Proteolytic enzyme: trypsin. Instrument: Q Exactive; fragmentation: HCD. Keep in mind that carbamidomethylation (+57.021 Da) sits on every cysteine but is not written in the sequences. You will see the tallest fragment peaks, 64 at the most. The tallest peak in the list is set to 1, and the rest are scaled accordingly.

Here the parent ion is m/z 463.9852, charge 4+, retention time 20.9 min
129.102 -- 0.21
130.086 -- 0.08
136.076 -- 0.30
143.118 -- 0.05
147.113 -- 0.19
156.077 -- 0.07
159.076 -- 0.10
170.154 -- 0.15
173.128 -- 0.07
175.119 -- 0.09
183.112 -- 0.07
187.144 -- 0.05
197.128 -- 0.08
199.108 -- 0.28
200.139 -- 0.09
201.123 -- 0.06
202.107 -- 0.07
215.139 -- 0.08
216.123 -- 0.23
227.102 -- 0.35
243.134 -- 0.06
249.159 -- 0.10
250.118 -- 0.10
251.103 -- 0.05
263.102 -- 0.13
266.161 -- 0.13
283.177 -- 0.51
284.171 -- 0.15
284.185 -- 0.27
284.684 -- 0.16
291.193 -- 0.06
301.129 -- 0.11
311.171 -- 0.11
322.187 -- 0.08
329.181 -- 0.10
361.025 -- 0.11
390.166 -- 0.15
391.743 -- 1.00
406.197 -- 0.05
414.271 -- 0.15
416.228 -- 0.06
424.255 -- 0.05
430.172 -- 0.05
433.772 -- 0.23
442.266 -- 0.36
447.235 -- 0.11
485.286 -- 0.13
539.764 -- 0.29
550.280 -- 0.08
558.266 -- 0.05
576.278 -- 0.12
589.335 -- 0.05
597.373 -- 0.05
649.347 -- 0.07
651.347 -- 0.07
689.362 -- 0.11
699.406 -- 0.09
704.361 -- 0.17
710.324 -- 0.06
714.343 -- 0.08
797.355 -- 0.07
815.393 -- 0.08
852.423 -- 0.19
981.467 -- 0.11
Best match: KAEIFDAPEYIEYHK - 99%
PTMs: none
Chemical formula: C87H125N19O26
Mass error: +4.0 ppm
Share of listed intensity explained: 38%
Cleavages seen: 13 of 14
Residues the ladder does not order: K1-A2
Ions assigned: 129.10 is y1-H2O, 130.09 is y1-NH3, 136.08 is immonium Y, 147.11 is y1, 183.11 is b2-NH3, 200.14 is b2, 266.16 is y2-H2O, 284.17 is y2, 311.17 is b3-H2O, 329.18 is b3, 390.17 is int(PEY), 406.20 is int(EYI), 414.27 is a4, 424.26 is b4-H2O, 430.17 is int(EYH), 442.27 is b4, 447.24 is y3, 539.76 is y8^2, 558.27 is y4-H2O, 576.28 is y4, 589.34 is b5, 689.36 is y5, 704.36 is b6, 852.42 is y6, 981.47 is y7